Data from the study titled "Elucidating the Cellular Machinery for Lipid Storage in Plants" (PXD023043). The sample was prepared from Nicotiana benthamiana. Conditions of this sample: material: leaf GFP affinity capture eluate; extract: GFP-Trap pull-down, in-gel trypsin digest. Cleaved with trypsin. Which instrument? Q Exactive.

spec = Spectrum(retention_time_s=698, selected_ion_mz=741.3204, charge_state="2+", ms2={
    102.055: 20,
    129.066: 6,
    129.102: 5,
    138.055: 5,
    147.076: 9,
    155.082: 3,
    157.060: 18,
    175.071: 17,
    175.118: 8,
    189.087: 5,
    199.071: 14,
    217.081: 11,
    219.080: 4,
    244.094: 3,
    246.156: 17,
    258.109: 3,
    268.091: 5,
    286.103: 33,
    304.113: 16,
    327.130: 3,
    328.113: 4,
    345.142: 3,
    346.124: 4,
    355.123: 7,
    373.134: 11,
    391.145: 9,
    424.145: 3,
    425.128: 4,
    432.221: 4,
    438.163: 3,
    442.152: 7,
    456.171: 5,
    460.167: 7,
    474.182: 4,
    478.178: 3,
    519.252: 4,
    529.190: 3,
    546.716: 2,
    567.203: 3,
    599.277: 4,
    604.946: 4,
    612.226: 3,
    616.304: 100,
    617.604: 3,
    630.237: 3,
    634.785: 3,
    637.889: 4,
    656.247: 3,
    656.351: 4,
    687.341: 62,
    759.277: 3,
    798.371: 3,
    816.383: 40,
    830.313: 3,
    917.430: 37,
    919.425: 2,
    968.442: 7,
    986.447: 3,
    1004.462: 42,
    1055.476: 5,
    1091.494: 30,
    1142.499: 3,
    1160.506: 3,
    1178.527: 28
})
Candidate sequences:
* SSESSSTEAPSGEAR (very strong, 99%)
Modified residues: none | Precursor error: -1.0 ppm | Intensity explained: 81% | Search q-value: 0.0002 | Observed mass: 1480.626 Da | Residues the ladder does not order: G12-E13
Ion assignments:
102.06  E immonium
147.08  a2
157.06  b2-H2O
175.07  b2
175.12  y1
189.09  int ST
199.07  int SE-H2O
217.08  int SE
246.16  y2
258.11  int GEA
286.10  b3-H2O
304.11  b3
345.14  int SGEA
373.13  b4-H2O
391.15  b4
432.22  y4
460.17  b5-H2O
478.18  b5
519.25  y5
599.28  y6-NH3
616.30  y6
687.34  y7
798.37  y8-H2O
816.38  y8
917.43  y9
986.45  y10-H2O
1004.46  y10
1091.49  y11
1160.51  y12-H2O
1178.53  y12